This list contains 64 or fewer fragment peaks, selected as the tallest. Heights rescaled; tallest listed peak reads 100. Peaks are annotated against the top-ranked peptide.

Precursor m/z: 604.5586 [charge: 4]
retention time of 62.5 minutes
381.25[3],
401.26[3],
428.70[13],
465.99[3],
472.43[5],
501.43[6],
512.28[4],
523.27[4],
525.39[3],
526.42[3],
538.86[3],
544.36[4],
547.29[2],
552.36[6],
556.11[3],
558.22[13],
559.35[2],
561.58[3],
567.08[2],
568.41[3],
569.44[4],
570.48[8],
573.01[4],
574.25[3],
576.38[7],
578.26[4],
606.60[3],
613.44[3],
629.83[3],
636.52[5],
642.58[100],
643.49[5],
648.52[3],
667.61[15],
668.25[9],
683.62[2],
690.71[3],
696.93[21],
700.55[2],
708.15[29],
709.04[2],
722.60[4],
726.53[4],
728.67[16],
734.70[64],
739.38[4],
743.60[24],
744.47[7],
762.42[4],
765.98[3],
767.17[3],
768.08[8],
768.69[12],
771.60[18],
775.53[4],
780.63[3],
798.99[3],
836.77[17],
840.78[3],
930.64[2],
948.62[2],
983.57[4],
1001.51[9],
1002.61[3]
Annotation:
y11^3: 428.70
y11^2: 642.58
y12^2: 708.15
b13^2: 728.67
y13^2: 743.60
y14^2: 836.77
b9: 1001.51
b9 13C: 1002.61
Best hit: EGTEITLWAMPVQRPYNPNAK, probability 90%
Chemical formula: C108H167N29O32S
Calculated monoisotopic mass: 2414.2053 Da
Intensity explained: 39%
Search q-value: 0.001
Neutral mass: 2414.205 Da

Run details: Digestion enzyme: trypsin. The fragment scans are low resolution (about ±0.5 m/z).